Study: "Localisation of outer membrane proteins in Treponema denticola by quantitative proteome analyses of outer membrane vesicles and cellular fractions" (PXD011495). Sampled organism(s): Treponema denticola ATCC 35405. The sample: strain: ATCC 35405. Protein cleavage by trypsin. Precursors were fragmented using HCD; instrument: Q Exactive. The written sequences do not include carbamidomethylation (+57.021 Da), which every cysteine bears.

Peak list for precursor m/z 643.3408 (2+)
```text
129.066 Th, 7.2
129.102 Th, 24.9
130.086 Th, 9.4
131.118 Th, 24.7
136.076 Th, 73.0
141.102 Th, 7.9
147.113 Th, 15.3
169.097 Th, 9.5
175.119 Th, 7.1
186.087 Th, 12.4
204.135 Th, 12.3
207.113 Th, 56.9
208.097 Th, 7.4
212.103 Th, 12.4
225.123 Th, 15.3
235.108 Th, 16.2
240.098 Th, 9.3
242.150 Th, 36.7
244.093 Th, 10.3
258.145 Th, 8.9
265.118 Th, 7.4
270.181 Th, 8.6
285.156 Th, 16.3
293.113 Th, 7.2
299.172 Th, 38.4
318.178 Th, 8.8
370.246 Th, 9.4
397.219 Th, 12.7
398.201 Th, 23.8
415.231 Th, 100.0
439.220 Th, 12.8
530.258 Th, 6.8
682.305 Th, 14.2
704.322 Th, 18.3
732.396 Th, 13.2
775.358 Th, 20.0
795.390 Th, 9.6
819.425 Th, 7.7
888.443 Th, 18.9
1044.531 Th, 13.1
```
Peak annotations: 147.11 y1 | 204.14 y2 | 318.18 y3 | 415.23 y4 | 530.26 y5 | 704.32 y7 | 775.36 y8 | 888.44 y9 | 1044.53 y11 | 242.15 b2 | 299.17 b3 | 129.10 y1-H2O | 130.09 y1-NH3 | 397.22 y4-H2O | 398.20 y4-NH3 | 225.12 b2-NH3 | 186.09 QG internal | 212.10 PN internal | 270.18 GVL internal | 285.16 QGV internal
Match: IQGVLASSDPNGK (confident)
PTMs: none; Molecular formula: C54H92N16O20; Calculated monoisotopic mass: 1284.6674 Da; Error: -0.3 ppm; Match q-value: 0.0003; Organism: Treponema denticola; Residues whose order the peaks leave open: I1-Q2